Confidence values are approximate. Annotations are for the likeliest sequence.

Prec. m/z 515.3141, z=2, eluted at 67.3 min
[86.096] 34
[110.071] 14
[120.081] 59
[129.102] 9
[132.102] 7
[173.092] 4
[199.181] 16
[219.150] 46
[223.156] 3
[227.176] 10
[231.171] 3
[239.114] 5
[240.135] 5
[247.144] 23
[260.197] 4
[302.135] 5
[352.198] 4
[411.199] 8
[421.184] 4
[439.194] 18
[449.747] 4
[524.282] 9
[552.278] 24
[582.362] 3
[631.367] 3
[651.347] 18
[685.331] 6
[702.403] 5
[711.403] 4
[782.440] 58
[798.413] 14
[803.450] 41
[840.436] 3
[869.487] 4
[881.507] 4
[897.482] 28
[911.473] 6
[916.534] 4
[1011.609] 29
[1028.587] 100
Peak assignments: 132.102: y1; 260.197: y2; 631.367: y5; 702.403: y6; 803.450: y7; 916.534: y8; 227.176: b2; 199.181: a2; 86.096: imm. L/I
Peptide call: LLTAEIEKI
Assignment confidence: 99%
Close rivals: none
PTMs: none
Precursor mass error: +1.8 ppm
Share of listed intensity explained: 19%
Cleavages seen: 6 of 8
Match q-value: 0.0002
Protein: KH domain-containing, RNA-binding, signal transduction-associated protein 1 (KHDRBS1, Q07666)
Residues: 124-132
Protein's organism: Homo sapiens
Order taken from the database: E5-E7
Probable second peptide in the scan: FVAETHIVL [z=2] - 231.171: y2; 247.144: b2; 582.362: y5; 685.331: b6; 711.403: y6; 782.440: y7; 798.413: b7; 881.507: y8; 897.482: b8

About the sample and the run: This sample is of Homo sapiens origin. Experimental condition: run type: fraction series; strain: SK-N-MC expressing HLA-A*02:01; material: cells; health: Ewing sarcoma; treatment: untreated; extract: HLA class I peptides (bb7.2 immunoprecipitation); fraction: 4. Keep in mind that nobody digested this sample with a protease before measuring it. Instrument = Orbitrap Fusion.